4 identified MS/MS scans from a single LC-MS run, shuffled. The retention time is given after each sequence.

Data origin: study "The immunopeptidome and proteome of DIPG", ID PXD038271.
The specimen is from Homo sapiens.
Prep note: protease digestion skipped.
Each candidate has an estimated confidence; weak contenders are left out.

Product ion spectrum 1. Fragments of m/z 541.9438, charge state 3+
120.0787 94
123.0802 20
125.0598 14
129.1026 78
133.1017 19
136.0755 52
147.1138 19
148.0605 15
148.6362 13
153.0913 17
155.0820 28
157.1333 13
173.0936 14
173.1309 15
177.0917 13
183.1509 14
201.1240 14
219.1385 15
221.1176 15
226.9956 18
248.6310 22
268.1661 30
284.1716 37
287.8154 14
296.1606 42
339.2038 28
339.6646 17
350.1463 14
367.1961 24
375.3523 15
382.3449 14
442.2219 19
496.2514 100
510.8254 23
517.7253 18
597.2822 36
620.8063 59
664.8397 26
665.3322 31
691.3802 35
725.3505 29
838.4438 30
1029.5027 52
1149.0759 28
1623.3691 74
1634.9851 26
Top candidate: (pyro)-QALAQYQKDVPDHK
Probability correct: 99%
Lower-ranked matches: none found
Ion assignments:
129.1026,y(1)-H2O
136.0755,immonium Y
147.1138,y(1)
155.0820,a(2)
248.6310,y(4)++
268.1661,a(3)
284.1716,y(2)
296.1606,b(3)
339.2038,a(4)
350.1463,int. PDH
367.1961,b(4)
496.2514,y(4)
620.8063,y(10)-NH3++
664.8397,y(11)++
838.4438,y(7)
1029.5027,b(9)
tR = 38.4 min

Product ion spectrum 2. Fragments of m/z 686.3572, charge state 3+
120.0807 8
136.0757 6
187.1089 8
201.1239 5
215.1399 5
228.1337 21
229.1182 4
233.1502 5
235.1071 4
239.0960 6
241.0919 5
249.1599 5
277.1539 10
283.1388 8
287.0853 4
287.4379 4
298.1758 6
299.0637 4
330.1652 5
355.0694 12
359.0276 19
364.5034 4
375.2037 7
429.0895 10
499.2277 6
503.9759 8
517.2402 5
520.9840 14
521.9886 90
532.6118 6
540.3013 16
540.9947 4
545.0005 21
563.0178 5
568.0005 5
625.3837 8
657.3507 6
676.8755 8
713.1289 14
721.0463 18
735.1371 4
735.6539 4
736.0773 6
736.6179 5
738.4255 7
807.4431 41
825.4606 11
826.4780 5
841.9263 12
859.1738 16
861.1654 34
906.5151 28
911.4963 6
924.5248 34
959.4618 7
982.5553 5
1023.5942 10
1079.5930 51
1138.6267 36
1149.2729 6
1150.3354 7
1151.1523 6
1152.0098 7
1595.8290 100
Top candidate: LNFSPGQSFPASQAHLRVT
Probability correct: 99%
Lower-ranked matches: none found
Ion assignments:
120.0807,immonium F
201.1239,y(2)-H2O
228.1337,b(2)
283.1388,int. PGQ
375.2037,b(3)
517.2402,int. PGQSF
540.3013,y(10)++
625.3837,y(5)
657.3507,y(12)++
807.4431,y(7)-NH3
841.9263,b(16)++
911.4963,y(8)
982.5553,y(9)
1079.5930,y(10)
1595.8290,y(15)
tR = 52.6 min

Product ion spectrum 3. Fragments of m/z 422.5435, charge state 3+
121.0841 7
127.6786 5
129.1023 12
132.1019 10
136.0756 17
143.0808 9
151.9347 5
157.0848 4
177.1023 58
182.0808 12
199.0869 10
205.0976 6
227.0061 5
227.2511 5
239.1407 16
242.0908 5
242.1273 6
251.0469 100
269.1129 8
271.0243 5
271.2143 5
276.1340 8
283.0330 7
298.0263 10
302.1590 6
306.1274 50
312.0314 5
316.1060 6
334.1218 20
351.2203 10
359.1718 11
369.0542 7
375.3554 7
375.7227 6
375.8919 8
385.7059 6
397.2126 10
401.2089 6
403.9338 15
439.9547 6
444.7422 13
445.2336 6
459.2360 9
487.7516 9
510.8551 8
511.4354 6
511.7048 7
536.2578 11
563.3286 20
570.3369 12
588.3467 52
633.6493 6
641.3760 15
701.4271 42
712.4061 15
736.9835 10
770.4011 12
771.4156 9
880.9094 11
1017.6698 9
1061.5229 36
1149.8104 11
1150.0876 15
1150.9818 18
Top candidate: GFSGFGSTKKSY
Probability correct: 99%
Lower-ranked matches: none found
Ion assignments:
136.0756,immonium Y
177.1023,a(2)
182.0808,y(1)
205.0976,b(2)
269.1129,y(2)
385.7059,y(7)++
397.2126,y(3)
459.2360,y(8)++
487.7516,y(9)++
770.4011,y(7)
1061.5229,y(10)
tR = 33.2 min

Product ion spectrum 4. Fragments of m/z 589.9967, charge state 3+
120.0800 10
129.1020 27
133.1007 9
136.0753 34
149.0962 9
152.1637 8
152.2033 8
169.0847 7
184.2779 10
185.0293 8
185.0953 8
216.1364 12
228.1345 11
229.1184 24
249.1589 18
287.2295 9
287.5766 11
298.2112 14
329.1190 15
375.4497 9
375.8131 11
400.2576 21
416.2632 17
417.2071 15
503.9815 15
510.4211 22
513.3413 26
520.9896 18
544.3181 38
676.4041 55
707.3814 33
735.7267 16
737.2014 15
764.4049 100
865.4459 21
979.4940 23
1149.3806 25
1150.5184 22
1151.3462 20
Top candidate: SKAILYLNTGYQRQL
Probability correct: 99%
Lower-ranked matches: none found
Ion assignments:
136.0753,immonium Y
216.1364,b(2)
228.1345,int. LN
298.2112,int. AIL
400.2576,b(4)
416.2632,y(3)
513.3413,b(5)
544.3181,y(4)
676.4041,b(6)
707.3814,y(5)
764.4049,y(6)
865.4459,y(7)
979.4940,y(8)
tR = 49.5 min